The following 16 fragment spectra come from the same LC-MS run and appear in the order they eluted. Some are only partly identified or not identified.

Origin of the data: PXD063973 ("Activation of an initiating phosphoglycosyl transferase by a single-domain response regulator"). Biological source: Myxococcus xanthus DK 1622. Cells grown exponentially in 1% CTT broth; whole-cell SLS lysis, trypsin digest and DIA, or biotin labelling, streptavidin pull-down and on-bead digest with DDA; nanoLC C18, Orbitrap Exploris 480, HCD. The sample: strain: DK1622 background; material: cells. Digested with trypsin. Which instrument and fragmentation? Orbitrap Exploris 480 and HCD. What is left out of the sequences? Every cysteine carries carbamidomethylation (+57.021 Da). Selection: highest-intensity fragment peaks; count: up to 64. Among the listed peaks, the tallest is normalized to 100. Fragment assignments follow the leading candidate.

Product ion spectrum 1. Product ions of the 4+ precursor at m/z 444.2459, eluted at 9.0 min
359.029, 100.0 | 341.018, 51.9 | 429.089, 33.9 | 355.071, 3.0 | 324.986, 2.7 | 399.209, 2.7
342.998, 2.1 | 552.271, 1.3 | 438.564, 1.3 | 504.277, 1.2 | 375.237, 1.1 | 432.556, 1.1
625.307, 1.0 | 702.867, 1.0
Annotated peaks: 375.237 -> y3; 504.277 -> y4; 702.867 -> y12 2+
Ranked matches:
#1 IQKPVSHHELTETVR: weak

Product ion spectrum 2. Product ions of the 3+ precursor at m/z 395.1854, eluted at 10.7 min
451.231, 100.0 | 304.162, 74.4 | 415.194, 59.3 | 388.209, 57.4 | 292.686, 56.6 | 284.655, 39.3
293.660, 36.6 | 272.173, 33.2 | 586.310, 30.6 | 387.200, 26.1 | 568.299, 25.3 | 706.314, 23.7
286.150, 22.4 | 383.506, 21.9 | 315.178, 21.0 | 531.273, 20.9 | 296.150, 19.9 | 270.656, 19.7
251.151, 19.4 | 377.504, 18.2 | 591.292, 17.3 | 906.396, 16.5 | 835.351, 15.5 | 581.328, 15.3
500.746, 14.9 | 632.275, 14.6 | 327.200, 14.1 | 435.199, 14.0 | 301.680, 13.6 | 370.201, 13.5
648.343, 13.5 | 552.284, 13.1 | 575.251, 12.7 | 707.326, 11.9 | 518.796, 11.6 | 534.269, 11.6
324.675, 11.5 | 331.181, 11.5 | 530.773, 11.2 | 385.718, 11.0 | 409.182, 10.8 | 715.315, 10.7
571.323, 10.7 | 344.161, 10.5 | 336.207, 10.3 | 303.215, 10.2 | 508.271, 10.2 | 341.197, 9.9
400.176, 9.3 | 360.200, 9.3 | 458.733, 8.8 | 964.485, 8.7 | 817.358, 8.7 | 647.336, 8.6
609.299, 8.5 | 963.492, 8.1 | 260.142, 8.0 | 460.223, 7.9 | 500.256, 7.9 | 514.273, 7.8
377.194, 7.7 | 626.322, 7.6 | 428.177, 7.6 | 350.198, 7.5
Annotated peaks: 260.142 -> b2; 286.150 -> y2-H2O; 296.150 -> y5-H2O 2+; 304.162 -> y2; 331.181 -> b3; 451.231 -> y3; 460.223 -> b4; 534.269 -> y4-H2O; 552.284 -> y4; 575.251 -> b5; 591.292 -> y5-H2O; 609.299 -> y5; 632.275 -> b6; 706.314 -> y6-H2O; 715.315 -> b7-H2O; 835.351 -> y7-H2O; 906.396 -> y8-H2O
Ranked matches:
#1 KMAEDGTFER: very strong
Taxon: Myxococcus xanthus | Order not shown by the fragments: K1-M2, E9-R10

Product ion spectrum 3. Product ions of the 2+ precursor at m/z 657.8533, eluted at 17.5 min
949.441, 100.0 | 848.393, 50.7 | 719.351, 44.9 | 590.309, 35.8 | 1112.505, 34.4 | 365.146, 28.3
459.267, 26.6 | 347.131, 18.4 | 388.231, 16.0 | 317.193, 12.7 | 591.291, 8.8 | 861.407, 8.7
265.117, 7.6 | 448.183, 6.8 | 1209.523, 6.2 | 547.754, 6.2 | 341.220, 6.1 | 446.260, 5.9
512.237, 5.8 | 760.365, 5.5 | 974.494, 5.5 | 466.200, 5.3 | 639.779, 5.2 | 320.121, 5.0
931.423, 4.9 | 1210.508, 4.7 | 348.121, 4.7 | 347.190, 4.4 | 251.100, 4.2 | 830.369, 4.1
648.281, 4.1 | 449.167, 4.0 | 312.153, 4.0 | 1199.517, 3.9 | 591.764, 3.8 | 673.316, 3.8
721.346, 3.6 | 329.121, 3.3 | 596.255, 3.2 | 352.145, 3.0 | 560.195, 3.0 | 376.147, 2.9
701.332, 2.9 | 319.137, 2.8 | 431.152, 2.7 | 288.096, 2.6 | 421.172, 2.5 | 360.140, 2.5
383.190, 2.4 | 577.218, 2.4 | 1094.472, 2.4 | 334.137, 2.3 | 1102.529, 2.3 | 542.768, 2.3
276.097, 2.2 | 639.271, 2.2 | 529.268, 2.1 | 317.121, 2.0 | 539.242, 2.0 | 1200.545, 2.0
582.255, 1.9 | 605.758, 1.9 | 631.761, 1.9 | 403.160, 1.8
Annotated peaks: 341.220 -> b3; 512.237 -> y5-NH3; 529.268 -> y5; 542.768 -> y11-H2O 2+; 673.316 -> y7; 760.365 -> y8; 861.407 -> y9; 974.494 -> y10; 1102.529 -> y11
Ranked matches:
#1 LVQLTSGSPADAR: weak

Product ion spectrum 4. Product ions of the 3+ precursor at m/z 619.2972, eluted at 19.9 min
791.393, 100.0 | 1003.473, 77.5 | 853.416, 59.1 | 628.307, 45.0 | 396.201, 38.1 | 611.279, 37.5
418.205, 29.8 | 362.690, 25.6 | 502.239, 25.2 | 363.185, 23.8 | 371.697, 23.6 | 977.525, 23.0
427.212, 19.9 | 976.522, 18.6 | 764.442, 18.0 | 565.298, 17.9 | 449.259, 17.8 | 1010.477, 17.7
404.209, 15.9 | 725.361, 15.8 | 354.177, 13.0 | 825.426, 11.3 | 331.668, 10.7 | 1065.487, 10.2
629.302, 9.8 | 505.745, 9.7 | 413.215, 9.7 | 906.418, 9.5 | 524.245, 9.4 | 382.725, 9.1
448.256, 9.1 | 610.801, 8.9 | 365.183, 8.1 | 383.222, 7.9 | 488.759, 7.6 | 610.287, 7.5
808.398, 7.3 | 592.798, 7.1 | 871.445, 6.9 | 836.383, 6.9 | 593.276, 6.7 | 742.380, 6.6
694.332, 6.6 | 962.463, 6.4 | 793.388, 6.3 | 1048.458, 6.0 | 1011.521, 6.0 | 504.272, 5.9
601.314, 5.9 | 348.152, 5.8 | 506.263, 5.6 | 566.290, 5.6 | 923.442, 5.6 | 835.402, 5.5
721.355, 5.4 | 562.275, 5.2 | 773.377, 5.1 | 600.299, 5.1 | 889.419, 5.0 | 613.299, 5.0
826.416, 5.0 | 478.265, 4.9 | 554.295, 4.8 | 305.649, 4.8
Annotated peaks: 305.649 -> b5-H2O 2+; 348.152 -> y2-NH3; 354.177 -> b6-H2O 2+; 363.185 -> b6 2+; 365.183 -> y2; 396.201 -> y6 2+; 418.205 -> b7-H2O 2+; 427.212 -> b7 2+; 478.265 -> y3; 502.239 -> y8 2+; 524.245 -> b9-H2O 2+; 565.298 -> y4; 610.287 -> b5-H2O; 611.279 -> b5-NH3; 613.299 -> parent-H2O 3+; 628.307 -> b5; 725.361 -> b6; 773.377 -> y6-H2O; 791.393 -> y6; 825.426 -> a7; 835.402 -> b7-H2O; 836.383 -> b7-NH3; 853.416 -> b7; 906.418 -> y7; 1003.473 -> y8; 1048.458 -> b9-NH3; 1065.487 -> b9
Ranked matches:
#1 QVRDEPQPDPESIW(diox)K: strong
Taxon: Myxococcus xanthus | Order not shown by the fragments: Q1-E5, P10-E11, W14-K15

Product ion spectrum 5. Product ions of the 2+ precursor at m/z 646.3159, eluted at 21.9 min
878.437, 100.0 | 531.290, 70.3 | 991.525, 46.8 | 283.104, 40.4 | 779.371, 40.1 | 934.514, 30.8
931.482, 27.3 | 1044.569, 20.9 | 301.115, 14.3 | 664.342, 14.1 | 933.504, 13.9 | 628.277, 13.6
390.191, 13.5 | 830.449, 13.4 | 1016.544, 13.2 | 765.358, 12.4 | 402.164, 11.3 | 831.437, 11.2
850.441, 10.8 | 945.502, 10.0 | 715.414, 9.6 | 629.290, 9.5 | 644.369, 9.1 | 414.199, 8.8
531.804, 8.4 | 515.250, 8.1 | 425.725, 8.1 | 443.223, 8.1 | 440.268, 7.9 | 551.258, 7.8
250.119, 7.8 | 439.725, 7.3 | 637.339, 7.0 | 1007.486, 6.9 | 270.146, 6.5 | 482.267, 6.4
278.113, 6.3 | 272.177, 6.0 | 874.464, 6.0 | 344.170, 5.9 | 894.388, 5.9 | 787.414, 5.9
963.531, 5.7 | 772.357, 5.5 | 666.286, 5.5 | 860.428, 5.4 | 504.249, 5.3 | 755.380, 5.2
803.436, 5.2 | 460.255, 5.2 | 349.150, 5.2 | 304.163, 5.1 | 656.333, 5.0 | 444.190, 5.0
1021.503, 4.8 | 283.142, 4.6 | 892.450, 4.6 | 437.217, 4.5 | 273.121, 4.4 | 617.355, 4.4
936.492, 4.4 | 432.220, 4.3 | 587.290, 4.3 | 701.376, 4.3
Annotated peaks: 304.163 -> y2; 432.220 -> y3; 444.190 -> b4-H2O; 531.290 -> y4; 644.369 -> y5; 715.414 -> y6; 830.449 -> y7; 860.428 -> b8; 931.482 -> y8; 1044.569 -> y9
Ranked matches:
#1 SCLTDALVQER: very strong
Taxon: Myxococcus xanthus | Order not shown by the fragments: S1-C2, E10-R11

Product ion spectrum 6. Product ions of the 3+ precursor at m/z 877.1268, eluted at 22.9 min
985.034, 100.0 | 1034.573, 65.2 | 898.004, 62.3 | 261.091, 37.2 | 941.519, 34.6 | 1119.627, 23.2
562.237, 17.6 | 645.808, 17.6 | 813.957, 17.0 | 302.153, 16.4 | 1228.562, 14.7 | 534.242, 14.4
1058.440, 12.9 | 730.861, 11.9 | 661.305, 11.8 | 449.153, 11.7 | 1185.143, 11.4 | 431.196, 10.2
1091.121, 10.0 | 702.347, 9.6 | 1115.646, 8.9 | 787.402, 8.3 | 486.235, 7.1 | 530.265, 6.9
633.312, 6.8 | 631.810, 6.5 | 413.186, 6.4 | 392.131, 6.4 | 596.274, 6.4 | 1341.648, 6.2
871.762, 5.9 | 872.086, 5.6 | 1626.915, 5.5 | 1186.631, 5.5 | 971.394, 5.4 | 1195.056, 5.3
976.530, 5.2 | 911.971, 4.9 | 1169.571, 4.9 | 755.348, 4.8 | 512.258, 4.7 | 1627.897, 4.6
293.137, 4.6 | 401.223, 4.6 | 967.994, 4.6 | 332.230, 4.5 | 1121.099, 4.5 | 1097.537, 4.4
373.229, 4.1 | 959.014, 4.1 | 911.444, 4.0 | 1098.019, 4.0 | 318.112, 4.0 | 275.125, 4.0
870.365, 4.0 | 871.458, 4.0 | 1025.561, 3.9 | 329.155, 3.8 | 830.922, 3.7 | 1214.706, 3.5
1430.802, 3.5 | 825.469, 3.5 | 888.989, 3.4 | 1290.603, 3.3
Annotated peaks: 261.091 -> b2; 302.153 -> internal MGL; 318.112 -> internal EMG; 332.230 -> y3; 392.131 -> b3; 401.223 -> internal MGLV; 431.196 -> internal EMGL; 449.153 -> b4; 534.242 -> a5; 562.237 -> b5; 633.312 -> a6; 661.305 -> b6; 813.957 -> y16 2+; 871.458 -> parent-NH3 3+; 898.004 -> y18 2+; 941.519 -> y19 2+; 976.530 -> y20-NH3 2+; 985.034 -> y20 2+; 1025.561 -> y21-H2O 2+; 1034.573 -> y21 2+; 1091.121 -> y22 2+; 1115.646 -> y11; 1119.627 -> y23 2+; 1169.571 -> b24-NH3 2+; 1185.143 -> y24 2+; 1214.706 -> y12; 1626.915 -> y16
Ranked matches:
#1 MEMGLVSSPAPVSEVGSGPEK(me)TIGKK: very weak
#2 MEMGLVSSPAPVSEVGSGPE(me)KTIGKK: very weak

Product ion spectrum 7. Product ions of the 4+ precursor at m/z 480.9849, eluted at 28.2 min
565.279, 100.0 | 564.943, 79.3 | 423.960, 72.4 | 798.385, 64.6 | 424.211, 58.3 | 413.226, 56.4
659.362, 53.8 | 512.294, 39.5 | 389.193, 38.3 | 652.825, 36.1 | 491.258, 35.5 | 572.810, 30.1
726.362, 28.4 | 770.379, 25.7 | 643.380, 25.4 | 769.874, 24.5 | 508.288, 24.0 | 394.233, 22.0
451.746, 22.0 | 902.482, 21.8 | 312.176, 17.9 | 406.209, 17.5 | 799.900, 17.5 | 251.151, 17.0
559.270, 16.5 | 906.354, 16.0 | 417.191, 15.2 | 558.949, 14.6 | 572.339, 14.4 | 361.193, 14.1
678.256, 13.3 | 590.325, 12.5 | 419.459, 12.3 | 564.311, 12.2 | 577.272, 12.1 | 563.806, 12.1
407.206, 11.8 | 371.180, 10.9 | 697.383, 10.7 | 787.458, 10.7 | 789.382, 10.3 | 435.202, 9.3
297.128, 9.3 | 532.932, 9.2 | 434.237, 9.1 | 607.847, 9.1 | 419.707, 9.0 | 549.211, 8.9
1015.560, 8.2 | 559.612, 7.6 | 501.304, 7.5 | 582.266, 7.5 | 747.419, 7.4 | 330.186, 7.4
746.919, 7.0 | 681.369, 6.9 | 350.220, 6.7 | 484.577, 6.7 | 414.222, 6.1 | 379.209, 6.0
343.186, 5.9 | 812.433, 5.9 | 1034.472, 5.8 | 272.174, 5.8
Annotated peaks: 312.176 -> y2; 330.186 -> y5 2+; 394.233 -> y6 2+; 413.226 -> y3; 423.960 -> y14 4+; 424.211 -> y14 4+ M+1; 451.746 -> y7 2+; 484.577 -> y11 3+; 508.288 -> y8 2+; 512.294 -> y4; 549.211 -> internal PGSFC; 563.806 -> y9-H2O 2+; 564.311 -> y9-H2O 2+ M+1; 564.943 -> y14 3+; 565.279 -> y14 3+ M+1; 572.810 -> y9 2+; 652.825 -> y10 2+; 659.362 -> y5; 678.256 -> internal PGSFCE; 726.362 -> y11 2+; 769.874 -> y12 2+; 770.379 -> y12 2+ M+1; 787.458 -> y6; 789.382 -> y13-H2O 2+; 798.385 -> y13 2+; 902.482 -> y7; 1015.560 -> y8
Ranked matches:
#1 LDPGSFCELDKFVTHR: very strong
Taxon: Myxococcus xanthus | Order not shown by the fragments: L1-D2, H15-R16

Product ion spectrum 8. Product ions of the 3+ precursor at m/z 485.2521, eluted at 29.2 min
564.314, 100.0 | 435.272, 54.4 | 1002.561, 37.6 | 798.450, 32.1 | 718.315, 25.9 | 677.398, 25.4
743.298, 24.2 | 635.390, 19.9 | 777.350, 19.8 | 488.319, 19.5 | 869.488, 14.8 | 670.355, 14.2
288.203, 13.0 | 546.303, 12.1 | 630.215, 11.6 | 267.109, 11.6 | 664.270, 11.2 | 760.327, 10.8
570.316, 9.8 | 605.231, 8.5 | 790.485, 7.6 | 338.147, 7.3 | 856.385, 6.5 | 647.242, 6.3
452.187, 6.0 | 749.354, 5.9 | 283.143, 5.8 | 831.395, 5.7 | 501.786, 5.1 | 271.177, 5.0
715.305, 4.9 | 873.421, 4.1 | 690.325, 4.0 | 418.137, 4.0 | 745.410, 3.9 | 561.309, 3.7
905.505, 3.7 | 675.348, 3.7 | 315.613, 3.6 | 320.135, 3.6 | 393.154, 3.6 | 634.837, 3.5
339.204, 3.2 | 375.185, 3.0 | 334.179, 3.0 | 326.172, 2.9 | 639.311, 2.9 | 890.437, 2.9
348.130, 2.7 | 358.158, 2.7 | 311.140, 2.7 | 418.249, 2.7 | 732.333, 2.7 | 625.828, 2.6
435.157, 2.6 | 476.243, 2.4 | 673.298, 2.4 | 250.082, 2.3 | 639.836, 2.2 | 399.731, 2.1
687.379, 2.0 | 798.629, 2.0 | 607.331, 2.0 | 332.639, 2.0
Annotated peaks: 267.109 -> internal EH; 271.177 -> y2-NH3; 288.203 -> y2; 320.135 -> internal AEH-H2O; 326.172 -> internal PDI; 332.639 -> b6 2+; 338.147 -> internal AEH; 339.204 -> y5 2+; 418.249 -> y3-NH3; 435.157 -> b4-NH3; 435.272 -> y3; 452.187 -> b4; 501.786 -> y8 2+; 546.303 -> y4-H2O; 561.309 -> y9-H2O 2+; 564.314 -> y4; 570.316 -> y9 2+; 625.828 -> y10-H2O 2+; 634.837 -> y10 2+; 647.242 -> b6-NH3; 664.270 -> b6; 670.355 -> y11 2+; 677.398 -> y5; 749.354 -> a7; 760.327 -> b7-NH3; 777.350 -> b7; 790.485 -> y6; 873.421 -> b8-NH3; 890.437 -> b8; 905.505 -> y7; 1002.561 -> y8
Ranked matches:
#1 NAEHPDILEFIR: very strong
Taxon: Myxococcus xanthus | Order not shown by the fragments: I11-R12

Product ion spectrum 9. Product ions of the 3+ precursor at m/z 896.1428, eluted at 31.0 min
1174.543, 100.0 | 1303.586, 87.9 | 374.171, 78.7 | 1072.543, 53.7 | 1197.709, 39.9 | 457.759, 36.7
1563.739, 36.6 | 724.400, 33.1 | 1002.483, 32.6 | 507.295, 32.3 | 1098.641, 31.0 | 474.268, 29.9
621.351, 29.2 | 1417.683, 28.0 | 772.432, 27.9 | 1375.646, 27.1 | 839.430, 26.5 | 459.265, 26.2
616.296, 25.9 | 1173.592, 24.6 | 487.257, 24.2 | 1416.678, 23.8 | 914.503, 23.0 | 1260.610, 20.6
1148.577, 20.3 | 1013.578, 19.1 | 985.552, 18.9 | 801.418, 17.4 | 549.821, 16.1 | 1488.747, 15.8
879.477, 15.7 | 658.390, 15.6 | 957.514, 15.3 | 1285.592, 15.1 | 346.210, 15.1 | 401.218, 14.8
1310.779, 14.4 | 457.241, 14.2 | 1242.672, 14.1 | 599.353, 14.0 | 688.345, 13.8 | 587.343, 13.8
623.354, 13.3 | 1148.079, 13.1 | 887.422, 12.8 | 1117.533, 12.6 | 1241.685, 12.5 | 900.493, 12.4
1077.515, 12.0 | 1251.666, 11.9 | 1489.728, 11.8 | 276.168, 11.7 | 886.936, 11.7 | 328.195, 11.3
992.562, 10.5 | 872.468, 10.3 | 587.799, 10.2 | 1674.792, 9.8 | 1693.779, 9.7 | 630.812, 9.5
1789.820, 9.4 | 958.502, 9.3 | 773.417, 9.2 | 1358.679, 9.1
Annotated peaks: 346.210 -> y3; 457.241 -> y4-NH3; 474.268 -> y4; 507.295 -> b6; 549.821 -> b11 2+; 587.343 -> y5; 599.353 -> b12 2+; 630.812 -> y12 2+; 658.390 -> y6; 772.432 -> y7; 872.468 -> b9; 900.493 -> y8; 957.514 -> y9; 985.552 -> b10; 1072.543 -> y10; 1098.641 -> b11; 1173.592 -> y11; 1197.709 -> b12; 1260.610 -> y12; 1310.779 -> b13; 1375.646 -> y13; 1488.747 -> y14
Ranked matches:
#1 ALPGAPHEVLLVLDSTN(deam)GQNAIQQAK via the M+1 peak: strong
Taxon: Myxococcus xanthus | Order not shown by the fragments: A1-P6, H7-V9, Q24-K26

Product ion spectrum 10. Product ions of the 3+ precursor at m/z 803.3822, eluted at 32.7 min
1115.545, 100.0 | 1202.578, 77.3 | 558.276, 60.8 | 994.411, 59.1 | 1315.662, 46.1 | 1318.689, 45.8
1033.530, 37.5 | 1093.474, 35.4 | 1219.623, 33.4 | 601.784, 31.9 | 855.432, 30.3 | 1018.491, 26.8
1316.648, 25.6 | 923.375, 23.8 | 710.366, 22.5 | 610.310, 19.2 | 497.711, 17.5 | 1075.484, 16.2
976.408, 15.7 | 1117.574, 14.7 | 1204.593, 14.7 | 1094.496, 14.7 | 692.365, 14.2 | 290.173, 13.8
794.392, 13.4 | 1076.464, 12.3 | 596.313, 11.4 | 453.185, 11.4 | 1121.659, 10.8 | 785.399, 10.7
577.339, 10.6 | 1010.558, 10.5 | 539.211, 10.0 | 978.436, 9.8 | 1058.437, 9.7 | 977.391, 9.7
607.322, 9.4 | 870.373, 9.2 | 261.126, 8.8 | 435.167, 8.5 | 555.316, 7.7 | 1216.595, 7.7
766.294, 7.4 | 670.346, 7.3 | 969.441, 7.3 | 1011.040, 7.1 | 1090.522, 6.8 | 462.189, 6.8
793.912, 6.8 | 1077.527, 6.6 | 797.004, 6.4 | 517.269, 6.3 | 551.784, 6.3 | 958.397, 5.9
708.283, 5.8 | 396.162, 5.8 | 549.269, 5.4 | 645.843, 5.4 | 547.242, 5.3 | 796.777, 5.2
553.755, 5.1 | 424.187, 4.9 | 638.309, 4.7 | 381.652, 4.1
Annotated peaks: 261.126 -> internal PY; 424.187 -> internal PYY; 539.211 -> internal PYYD; 549.269 -> y9-H2O 2+; 558.276 -> y9 2+; 577.339 -> y5; 692.365 -> y6; 708.283 -> b7; 855.432 -> y7; 923.375 -> b9; 976.408 -> b10-H2O; 977.391 -> b10-NH3; 994.411 -> b10; 1018.491 -> y8; 1076.464 -> b11-NH3; 1090.522 -> y20 2+; 1093.474 -> b11; 1115.545 -> y9; 1202.578 -> y10; 1315.662 -> y11
Ranked matches:
#1 LDGSN(deam)GYTNAVISPYYDSMLVK: strong
Taxon: Myxococcus xanthus | Order not shown by the fragments: L1-D2, G3-Y7, T8-N9, S18-K22

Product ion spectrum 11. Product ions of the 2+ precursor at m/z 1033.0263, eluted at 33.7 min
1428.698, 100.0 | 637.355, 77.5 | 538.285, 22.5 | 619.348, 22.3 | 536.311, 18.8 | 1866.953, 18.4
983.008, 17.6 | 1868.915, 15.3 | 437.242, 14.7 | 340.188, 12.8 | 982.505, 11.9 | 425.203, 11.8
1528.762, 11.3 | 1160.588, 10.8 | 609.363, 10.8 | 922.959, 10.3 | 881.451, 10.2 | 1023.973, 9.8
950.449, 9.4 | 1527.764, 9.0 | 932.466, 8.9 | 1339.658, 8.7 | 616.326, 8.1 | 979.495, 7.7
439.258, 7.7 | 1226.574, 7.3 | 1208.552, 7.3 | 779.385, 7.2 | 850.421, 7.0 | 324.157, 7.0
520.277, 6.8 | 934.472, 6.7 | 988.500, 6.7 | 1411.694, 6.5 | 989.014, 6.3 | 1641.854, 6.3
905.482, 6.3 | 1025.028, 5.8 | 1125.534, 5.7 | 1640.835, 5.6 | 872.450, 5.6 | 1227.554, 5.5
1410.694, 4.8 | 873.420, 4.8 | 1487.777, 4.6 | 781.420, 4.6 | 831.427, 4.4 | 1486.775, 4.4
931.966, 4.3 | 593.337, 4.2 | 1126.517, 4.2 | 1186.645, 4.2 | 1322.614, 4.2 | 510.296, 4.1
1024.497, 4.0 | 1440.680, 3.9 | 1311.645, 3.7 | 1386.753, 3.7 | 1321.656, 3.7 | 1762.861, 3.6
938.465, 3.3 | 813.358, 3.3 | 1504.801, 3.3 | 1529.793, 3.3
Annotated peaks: 324.157 -> internal PPE; 340.188 -> internal PEL; 425.203 -> b4; 437.242 -> internal PPEL; 439.258 -> internal PELV; 510.296 -> a5; 520.277 -> b5-H2O; 536.311 -> internal PPELV; 538.285 -> b5; 609.363 -> a6; 616.326 -> internal PGNPLH; 619.348 -> b6-H2O; 637.355 -> b6; 881.451 -> b17 2+; 905.482 -> b9; 922.959 -> b18-H2O 2+; 931.966 -> b18 2+; 932.466 -> b18 2+ M+1; 950.449 -> y9; 979.495 -> b19-H2O 2+; 982.505 -> y19 2+; 983.008 -> y19 2+ M+1; 988.500 -> b19 2+; 1024.497 -> parent-NH3 2+; 1160.588 -> y11; 1410.694 -> y14-H2O; 1411.694 -> y14-NH3; 1428.698 -> y14; 1486.775 -> b14; 1487.777 -> b14 M+1; 1527.764 -> y15; 1528.762 -> y15 M+1; 1640.835 -> y16; 1866.953 -> y18
Ranked matches:
#1 TPPELVPGNPLHYASGMTLA: very strong
Taxon: Myxococcus xanthus | Order not shown by the fragments: P3-E4, P7-N9, P10-L11, H12-A14, S15-M17

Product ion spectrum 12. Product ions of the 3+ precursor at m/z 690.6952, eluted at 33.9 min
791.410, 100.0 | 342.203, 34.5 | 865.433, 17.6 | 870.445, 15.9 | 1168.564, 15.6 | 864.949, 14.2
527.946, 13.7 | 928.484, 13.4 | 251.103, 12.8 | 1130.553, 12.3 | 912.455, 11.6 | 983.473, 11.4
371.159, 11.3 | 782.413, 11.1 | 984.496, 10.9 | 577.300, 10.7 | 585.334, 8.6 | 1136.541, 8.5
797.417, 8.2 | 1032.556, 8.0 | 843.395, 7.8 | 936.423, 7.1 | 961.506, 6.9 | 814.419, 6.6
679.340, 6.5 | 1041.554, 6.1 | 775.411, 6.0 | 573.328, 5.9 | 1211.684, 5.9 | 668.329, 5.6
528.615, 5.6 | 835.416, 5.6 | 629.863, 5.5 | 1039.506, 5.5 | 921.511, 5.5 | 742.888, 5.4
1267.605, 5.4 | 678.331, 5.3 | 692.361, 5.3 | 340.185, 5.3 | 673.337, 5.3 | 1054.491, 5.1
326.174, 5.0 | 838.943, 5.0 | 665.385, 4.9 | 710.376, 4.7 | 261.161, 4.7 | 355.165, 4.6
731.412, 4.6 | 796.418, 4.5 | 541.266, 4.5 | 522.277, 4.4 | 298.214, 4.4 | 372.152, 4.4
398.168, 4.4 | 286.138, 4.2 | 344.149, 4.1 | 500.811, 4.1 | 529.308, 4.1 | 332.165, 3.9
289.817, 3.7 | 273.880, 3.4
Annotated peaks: 342.203 -> b3; 371.159 -> internal PGTD; 541.266 -> internal PGTDGL; 678.331 -> y6; 742.888 -> y14 2+; 782.413 -> y15-H2O 2+; 791.410 -> y7; 864.949 -> y16 2+; 928.484 -> y8; 1041.554 -> y9; 1211.684 -> y11
Ranked matches:
#1 VELFPGTDGLIHISELSDK: strong
Taxon: Myxococcus xanthus | Order not shown by the fragments: V1-L3, F4-P5, G6-D8, G9-L10, S14-K19

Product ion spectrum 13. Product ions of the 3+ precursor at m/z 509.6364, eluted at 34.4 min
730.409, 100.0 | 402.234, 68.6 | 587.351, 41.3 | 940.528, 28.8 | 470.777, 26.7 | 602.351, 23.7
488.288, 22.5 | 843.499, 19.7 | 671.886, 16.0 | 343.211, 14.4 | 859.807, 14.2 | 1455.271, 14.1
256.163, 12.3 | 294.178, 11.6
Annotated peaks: 402.234 -> y4; 470.777 -> y10 2+; 587.351 -> b6; 602.351 -> y6; 671.886 -> y14 2+; 730.409 -> y8; 843.499 -> y9; 940.528 -> y10
Ranked matches:
#1 IAVVGFPLGASLPSAK: strong
Taxon: Myxococcus xanthus | Order not shown by the fragments: I1-A2, V3-F6, G9-A10, S11-L12, P13-K16

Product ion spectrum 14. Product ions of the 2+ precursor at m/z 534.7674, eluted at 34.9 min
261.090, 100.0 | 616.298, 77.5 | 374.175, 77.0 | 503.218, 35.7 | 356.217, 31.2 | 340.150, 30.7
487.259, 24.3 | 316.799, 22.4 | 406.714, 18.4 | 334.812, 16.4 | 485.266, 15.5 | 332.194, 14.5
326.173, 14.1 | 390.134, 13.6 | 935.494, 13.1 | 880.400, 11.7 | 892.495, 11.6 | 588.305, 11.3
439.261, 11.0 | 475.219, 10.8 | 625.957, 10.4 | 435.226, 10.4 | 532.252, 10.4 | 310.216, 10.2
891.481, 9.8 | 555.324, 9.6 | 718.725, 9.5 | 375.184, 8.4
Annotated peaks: 261.090 -> b2; 340.150 -> y3; 356.217 -> internal EII; 374.175 -> b3; 435.226 -> y4-H2O; 487.259 -> b4; 588.305 -> a5; 616.298 -> b5
Ranked matches:
#1 MEIIELTGY: very strong
Order not shown by the fragments: M1-E2, T7-Y9

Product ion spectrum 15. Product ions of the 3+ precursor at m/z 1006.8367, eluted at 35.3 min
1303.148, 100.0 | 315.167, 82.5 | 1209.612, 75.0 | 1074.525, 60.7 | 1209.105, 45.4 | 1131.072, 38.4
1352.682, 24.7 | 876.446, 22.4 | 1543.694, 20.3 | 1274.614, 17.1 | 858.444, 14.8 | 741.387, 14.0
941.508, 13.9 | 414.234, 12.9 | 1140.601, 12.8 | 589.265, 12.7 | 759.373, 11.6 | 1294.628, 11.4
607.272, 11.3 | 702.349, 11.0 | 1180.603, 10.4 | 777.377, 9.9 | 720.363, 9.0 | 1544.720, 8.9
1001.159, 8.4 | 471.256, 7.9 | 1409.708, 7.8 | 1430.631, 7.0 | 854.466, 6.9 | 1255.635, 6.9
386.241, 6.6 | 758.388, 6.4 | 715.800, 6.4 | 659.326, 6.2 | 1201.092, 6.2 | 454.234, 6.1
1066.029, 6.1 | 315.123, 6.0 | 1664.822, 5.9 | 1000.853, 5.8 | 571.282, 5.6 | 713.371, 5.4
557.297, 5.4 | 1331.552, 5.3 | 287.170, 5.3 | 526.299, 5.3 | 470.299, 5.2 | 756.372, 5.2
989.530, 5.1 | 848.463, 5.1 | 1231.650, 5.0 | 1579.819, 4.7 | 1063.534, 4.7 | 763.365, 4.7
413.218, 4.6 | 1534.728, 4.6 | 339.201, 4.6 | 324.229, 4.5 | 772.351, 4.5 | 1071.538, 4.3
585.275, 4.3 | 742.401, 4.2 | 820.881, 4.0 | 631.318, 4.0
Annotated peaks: nothing assigned
Ranked matches: not identified

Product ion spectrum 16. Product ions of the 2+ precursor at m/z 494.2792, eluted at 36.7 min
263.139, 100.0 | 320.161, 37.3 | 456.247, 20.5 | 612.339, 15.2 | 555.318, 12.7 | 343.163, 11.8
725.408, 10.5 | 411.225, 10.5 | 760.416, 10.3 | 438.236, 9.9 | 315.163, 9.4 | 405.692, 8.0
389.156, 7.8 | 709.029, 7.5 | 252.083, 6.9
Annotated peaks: 263.139 -> y2; 320.161 -> y3; 343.163 -> internal AGDV; 438.236 -> b5-H2O; 456.247 -> b5; 555.318 -> b6
Ranked matches:
#1 VLAGDVLGPF: strong
Taxon: Myxococcus xanthus | Order not shown by the fragments: V1-D5, P9-F10